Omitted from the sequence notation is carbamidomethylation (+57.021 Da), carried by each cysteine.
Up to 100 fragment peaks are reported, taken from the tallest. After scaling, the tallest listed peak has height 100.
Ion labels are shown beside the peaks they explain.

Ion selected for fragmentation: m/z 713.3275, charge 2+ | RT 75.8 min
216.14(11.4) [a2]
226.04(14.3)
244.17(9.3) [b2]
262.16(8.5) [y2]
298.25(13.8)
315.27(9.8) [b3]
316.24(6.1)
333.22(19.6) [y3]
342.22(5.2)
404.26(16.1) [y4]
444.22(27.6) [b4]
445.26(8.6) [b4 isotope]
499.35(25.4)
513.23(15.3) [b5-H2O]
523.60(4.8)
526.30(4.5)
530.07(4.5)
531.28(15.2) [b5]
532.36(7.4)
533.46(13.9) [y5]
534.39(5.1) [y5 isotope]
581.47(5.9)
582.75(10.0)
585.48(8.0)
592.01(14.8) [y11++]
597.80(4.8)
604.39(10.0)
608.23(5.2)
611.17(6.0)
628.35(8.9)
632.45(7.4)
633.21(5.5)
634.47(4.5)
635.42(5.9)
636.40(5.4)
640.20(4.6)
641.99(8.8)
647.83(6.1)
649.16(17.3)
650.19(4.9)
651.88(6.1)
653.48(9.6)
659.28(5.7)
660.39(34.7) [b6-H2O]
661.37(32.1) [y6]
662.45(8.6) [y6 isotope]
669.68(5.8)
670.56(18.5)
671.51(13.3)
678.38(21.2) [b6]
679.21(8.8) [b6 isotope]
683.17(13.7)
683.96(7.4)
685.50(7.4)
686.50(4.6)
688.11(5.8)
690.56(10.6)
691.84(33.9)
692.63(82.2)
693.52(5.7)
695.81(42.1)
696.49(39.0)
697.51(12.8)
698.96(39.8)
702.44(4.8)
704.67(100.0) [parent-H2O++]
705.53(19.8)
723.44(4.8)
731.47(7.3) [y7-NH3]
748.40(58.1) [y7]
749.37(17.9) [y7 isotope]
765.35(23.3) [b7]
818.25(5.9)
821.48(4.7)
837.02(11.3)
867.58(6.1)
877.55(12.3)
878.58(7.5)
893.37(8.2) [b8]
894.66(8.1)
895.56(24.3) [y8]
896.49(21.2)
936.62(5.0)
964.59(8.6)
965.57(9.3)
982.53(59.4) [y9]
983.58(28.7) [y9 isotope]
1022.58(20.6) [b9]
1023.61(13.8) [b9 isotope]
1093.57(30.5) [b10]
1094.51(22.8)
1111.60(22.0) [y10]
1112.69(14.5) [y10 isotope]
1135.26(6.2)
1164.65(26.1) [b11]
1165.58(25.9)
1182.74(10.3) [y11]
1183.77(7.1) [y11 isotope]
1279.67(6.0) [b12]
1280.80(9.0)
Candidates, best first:
* (carb)-TVAESFSQEAADK (0.85)
* anything else (0.15)
Molecular formula: C59H92N16O25 | Calculated monoisotopic mass: 1424.6420 Da | Mass error: -1.1 ppm | Matched intensity: 50% | Observed mass: 1424.640 Da | Order not shown by the fragments: T1-V2

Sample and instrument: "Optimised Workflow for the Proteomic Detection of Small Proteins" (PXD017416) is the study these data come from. organism=Bacillus subtilis subsp. subtilis str. 168. Conditions of this sample: strain: 168 trp+; material: cells; extract: Lys-C digest; method: LTQ Orbitrap Elite, CID. How were the ions fragmented? By CID. Low-resolution MS/MS; allow 0.5 m/z on fragment masses.